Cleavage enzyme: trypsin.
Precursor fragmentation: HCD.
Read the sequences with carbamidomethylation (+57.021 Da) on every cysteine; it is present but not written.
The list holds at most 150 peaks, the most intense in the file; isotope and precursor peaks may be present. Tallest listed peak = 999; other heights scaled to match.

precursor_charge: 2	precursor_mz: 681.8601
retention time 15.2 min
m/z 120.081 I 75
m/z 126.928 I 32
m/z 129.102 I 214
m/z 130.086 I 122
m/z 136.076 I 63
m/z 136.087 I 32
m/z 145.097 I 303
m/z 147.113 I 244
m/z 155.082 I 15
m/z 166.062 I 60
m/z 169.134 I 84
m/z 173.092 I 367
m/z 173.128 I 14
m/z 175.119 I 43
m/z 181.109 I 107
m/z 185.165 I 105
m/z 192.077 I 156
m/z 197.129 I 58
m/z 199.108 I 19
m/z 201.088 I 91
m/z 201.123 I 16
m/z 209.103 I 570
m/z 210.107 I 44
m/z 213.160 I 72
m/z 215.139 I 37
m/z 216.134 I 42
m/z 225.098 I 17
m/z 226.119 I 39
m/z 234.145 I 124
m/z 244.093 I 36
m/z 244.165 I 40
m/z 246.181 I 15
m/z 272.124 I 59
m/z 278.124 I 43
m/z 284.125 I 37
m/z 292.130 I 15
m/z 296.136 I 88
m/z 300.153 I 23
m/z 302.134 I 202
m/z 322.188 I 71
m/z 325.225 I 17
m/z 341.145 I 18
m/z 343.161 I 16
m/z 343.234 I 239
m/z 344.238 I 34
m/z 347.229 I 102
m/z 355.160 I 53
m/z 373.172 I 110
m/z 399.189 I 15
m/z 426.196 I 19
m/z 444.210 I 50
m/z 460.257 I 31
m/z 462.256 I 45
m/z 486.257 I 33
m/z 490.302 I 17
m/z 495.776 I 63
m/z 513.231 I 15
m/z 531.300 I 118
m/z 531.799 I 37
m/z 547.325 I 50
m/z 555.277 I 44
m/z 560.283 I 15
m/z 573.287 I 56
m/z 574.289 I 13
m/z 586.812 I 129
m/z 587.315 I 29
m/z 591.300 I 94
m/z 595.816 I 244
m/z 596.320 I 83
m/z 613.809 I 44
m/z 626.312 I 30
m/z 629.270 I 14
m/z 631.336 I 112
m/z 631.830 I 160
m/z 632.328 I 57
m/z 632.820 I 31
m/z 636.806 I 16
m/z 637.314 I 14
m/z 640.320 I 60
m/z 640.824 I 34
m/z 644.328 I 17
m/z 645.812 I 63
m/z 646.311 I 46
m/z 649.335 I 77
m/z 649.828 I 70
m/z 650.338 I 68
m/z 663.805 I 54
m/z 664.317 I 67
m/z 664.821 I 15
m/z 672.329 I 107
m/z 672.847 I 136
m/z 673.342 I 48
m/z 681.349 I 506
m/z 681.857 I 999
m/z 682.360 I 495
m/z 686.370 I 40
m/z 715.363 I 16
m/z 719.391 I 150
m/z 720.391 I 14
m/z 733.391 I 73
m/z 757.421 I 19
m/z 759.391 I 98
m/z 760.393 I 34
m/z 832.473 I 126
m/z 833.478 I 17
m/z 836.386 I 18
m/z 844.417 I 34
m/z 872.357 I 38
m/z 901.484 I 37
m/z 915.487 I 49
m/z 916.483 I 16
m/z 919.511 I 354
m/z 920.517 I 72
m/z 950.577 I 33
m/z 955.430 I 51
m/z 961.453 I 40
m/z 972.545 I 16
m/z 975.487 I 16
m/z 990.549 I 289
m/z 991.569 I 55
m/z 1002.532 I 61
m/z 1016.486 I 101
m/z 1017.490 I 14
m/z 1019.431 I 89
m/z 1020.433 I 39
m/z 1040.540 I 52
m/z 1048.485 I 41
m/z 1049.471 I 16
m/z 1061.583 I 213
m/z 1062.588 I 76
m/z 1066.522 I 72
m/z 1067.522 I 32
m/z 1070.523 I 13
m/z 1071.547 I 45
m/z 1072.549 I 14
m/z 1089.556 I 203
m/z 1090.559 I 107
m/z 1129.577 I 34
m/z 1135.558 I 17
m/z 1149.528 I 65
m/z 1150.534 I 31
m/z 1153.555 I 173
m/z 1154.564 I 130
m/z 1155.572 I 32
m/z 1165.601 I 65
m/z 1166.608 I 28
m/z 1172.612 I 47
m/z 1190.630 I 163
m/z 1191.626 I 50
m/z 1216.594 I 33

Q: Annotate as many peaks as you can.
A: 681.857 [precursor++], 682.360 [precursor++ isotope], 173.092 [b2], 919.511 [y8], 145.097 [a2], 990.549 [y9], 147.113 [y1], 595.816 [y11++], 129.102 [y1-H2O], 1061.583 [y10], 302.134 [b3], 1190.630 [y11], 719.391 [y6], 672.847 [precursor-H2O++], 586.812 [y11-H2O++], 832.473 [y7], 234.145 [y2], 130.086 [y1-NH3], 531.300 [y10++], 631.336 [y12++], 373.172 [b4], 347.229 [y3], 1016.486 [b10], 591.300 [y5], 201.088 [internal-AE], 596.320 [y11++ isotope], 1062.588 [y10 isotope], 920.517 [y8 isotope], 495.776 [y9++], 272.124 [internal-AEA], 573.287 [y5-H2O], 355.160 [b4-H2O], 1191.626 [y11 isotope], 444.210 [b5], 1172.612 [y11-H2O], 462.256 [y4], 216.134 [y2-H2O], 531.799 [y10++ isotope], 284.125 [b3-H2O], 1129.577 [b11], 1216.594 [b12], 486.257 [internal-LKED], 460.257 [y8++], 626.312 [b7-H2O], 587.315 [y11-H2O++ isotope], 426.196 [b5-H2O], 644.328 [b7], 833.478 [y7 isotope], 343.161 [internal-AEAA], 201.123 [internal-SL], 972.545 [y9-H2O], 155.082 [b2-H2O], 513.231 [b6-H2O], 1017.490 [b10 isotope], 720.391 [y6 isotope], 173.128 [internal-SL-CO], 574.289 [y5-H2O isotope]

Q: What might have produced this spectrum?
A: TAEAASLKEDLSK
P(correct): 99%
Other possibilities: none
Further peaks fit a co-eluting peptide: AHSSM(+15.99)VGEGFPVK [z=2] - 209.103 [b2], 246.181 [y2], 296.136 [b3], 343.234 [y3], 490.302 [y4], 547.325 [y5], 629.270 [b6], 733.391 [y7], 872.357 [b9], 1019.431 [b10], 1066.522 [y10], 1153.555 [y11]